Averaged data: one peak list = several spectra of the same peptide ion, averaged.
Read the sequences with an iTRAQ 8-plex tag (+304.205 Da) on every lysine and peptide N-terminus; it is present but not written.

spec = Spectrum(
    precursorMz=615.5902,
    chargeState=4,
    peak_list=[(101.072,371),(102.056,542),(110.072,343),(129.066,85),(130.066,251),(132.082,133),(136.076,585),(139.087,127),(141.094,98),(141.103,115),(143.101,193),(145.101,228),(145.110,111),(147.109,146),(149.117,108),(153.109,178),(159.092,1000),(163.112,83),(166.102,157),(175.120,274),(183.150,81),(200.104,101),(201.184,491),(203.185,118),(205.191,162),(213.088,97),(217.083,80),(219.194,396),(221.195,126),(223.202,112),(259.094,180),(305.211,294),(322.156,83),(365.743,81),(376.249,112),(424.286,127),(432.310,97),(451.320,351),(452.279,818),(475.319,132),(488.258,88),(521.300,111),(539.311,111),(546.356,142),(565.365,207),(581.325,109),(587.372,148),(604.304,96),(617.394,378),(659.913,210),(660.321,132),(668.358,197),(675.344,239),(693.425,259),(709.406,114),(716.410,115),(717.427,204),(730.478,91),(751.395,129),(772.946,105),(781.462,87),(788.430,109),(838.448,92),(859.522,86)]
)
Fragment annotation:
* 175.120 = y1 +R
* 587.372 = y4 +WLI
* 716.410 = y5 +E
* 659.913 = y8^2+ +GKL
* 717.427 = y9^2+ +N(+0.98)
* 781.462 = y10^2+ +Q
* 521.300 = y10^3+
* 452.279 = b1 +F
* 539.311 = b2 +S
* 668.358 = b3 +E
* 772.946 = y10-NH3^2+
* 751.395 = b4-H2O
* 424.286 = a1
* 101.072 = immonium Q
* 102.056 = immonium E
* 159.092 = immonium W
* 305.211 = whole tag
Candidate sequences: {"FSETEQN(+0.98)GKLEWLIR": "99%"}
Modified residues: deamidation on N7
Backbone bonds with an ion: 9 of 14

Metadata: Origin (species): Escherichia coli. Spectra were acquired by HCD fragmentation.